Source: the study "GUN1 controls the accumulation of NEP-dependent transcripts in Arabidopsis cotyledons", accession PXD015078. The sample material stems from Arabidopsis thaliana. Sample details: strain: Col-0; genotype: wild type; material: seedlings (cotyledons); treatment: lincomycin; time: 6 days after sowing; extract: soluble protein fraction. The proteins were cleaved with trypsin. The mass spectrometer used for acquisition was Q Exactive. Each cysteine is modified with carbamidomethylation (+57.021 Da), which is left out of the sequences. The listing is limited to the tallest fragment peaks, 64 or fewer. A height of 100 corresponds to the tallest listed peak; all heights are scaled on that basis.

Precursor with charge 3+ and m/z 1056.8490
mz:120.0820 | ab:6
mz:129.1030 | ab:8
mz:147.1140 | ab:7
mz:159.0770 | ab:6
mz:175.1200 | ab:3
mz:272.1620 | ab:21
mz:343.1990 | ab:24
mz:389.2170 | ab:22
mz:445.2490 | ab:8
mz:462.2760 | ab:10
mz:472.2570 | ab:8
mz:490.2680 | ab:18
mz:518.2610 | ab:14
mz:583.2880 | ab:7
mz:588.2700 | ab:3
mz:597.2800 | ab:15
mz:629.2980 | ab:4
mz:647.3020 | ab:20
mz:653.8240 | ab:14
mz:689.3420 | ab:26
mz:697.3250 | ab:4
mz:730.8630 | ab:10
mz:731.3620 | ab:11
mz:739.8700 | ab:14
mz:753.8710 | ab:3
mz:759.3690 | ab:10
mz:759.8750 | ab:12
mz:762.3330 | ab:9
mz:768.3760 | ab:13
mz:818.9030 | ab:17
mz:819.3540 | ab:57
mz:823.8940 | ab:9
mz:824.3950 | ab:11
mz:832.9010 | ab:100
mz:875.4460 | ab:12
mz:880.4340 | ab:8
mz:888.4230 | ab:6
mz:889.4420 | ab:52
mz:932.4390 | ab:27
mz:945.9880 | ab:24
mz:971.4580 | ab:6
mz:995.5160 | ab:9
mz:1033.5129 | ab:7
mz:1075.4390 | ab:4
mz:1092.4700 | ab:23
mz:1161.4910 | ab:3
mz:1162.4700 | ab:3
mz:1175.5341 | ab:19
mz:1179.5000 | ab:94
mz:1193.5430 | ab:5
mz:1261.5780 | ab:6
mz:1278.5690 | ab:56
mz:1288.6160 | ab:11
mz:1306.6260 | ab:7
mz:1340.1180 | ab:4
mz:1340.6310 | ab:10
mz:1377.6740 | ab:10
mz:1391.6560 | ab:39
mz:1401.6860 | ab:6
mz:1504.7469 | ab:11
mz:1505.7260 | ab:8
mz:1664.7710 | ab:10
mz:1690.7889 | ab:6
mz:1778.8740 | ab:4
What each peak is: 147.1140 -> y1 +K; 389.2170 -> y4 +GNA; 518.2610 -> y5 +E; 647.3020 -> y6 +E; 762.3330 -> y7 +D; 819.3540 -> y8 +G; 932.4390 -> y9 +L; 1092.4700 -> y10 +C; 1179.5000 -> y11 +S; 1278.5690 -> y12 +V; 1391.6560 -> y13 +L; 1504.7469 -> y14 +I; 1690.7889 -> y16 +GE; 1340.1180 -> y25++; 1505.7260 -> y28++ +LAF; 159.0770 -> b2 +TG; 272.1620 -> b3 +L; 343.1990 -> b4 +A; 490.2680 -> b5 +F; 1033.5129 -> b10; 1193.5430 -> b11 +C; 597.2800 -> b11++; 1306.6260 -> b12 +L; 653.8240 -> b12++; 1377.6740 -> b13 +A; 689.3420 -> b13++; 739.8700 -> b14++ +T; 768.3760 -> b15++ +G; 1664.7710 -> b16 +E; 832.9010 -> b16++; 889.4420 -> b17++ +I; 945.9880 -> b18++ +L; 995.5160 -> b19++ +V; 129.1030 -> y1-H2O; 629.2980 -> y6-H2O; 1075.4390 -> y10-NH3; 1161.4910 -> y11-H2O; 1162.4700 -> y11-NH3; 472.2570 -> b5-H2O; 1175.5341 -> b11-H2O; 588.2700 -> b11-H2O++; 1288.6160 -> b12-H2O; 730.8630 -> b14-H2O++; 759.3690 -> b15-H2O++; 823.8940 -> b16-H2O++; 880.4340 -> b17-H2O++; 462.2760 -> a5; 120.0820 -> imm. F; 731.3620 -> b14-H2O++ 13C; 759.8750 -> b15-H2O++ 13C; 824.3950 -> b16-H2O++ 13C; 1340.6310 -> y25++ 13C
Proposed peptide: TGLAFPHTAHCLATGEILVSCLGDEEGNAK
ID confidence: 0.99
Close rivals: n/a
Chemical formula: C135H214N38O46S2
Theoretical neutral mass: 3167.5016 Da
Precursor error: +7.4 ppm
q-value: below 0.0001
Order not fixed by the main ion series: T1-G2, P6-H10, G27-A29